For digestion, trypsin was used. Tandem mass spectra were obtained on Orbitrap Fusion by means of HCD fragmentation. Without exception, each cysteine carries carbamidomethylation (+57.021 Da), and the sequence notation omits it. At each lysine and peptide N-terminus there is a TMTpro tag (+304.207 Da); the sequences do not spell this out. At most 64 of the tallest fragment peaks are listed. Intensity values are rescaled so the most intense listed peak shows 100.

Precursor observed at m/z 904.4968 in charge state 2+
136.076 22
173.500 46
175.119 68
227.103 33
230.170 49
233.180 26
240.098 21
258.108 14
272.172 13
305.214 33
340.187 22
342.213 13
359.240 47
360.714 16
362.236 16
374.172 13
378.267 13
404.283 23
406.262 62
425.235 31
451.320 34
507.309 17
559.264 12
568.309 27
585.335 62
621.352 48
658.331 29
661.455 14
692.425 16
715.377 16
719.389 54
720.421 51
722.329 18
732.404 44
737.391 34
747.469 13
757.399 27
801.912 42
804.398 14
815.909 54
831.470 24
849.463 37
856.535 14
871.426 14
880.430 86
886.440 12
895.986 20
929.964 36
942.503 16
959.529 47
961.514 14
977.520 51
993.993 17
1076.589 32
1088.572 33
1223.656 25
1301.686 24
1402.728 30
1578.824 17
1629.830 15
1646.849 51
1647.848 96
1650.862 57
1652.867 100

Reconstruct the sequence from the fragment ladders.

With m/z 904.4968 and charge 2+, the precursor has a neutral mass of 1806.979 Da.

y-ion ladder, read starting at the C-terminus, from H2O plus a proton (19.018):
y1 175.119: +156.101 = R
y3 359.240: +184.121 = a gap (could be A + L/I, in either order)
y5 585.335: +226.095 = a gap (could be E + P, in either order)
y6 732.404: +147.069 = F
y7 831.470: +99.066 = V
y8 959.529: +128.059 = Q
y9 1088.572: +129.043 = E
y11 1301.686: +213.114 = a gap (could be G + R, or N + V, in either order)
y12 1402.728: +101.042 = T
From: last y ion; to: whole peptide (MH+); difference: 405.26 = T with the terminal +304.21

b-ion ladder, read starting at the N-terminus, from a single proton (1.007):
b1 406.262: +405.255 = T with the terminal +304.21
b2 507.309: +101.047 = T
b3 621.352: +114.043 = N
b4 720.421: +99.069 = V
b5 849.463: +129.042 = E
b6 977.520: +128.057 = Q
b7 1076.589: +99.069 = V
b8 1223.656: +147.067 = F

Together the steps give TTNVEQVF{226.095}{184.121}R, with each open stretch written as its mass.

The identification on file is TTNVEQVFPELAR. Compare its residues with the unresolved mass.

226.095: PE, 226.095 by calculation
184.121: LA, 184.121 by calculation
Total: 1806.980 Da calculated, 1806.979 Da from the precursor.

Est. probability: 99%
Assigned peaks: 175.12 y1+, 359.24 y3+, 585.34 y5+, 732.40 y6+, 831.47 y7+, 959.53 y8+, 1088.57 y9+, 1301.69 y11+, 1402.73 y12+, 406.26 b1+, 507.31 b2+, 621.35 b3+, 720.42 b4+, 849.46 b5+, 977.52 b6+, 1076.59 b7+, 1223.66 b8+, 342.21 y3-NH3+, 568.31 y5-NH3+, 715.38 y6-NH3+, 942.50 y8-NH3+, 378.27 a1+, 692.43 a4+, 895.99 parent-NH3++, 340.19 int. PEL, 374.17 int. FPE, 305.21 intact tag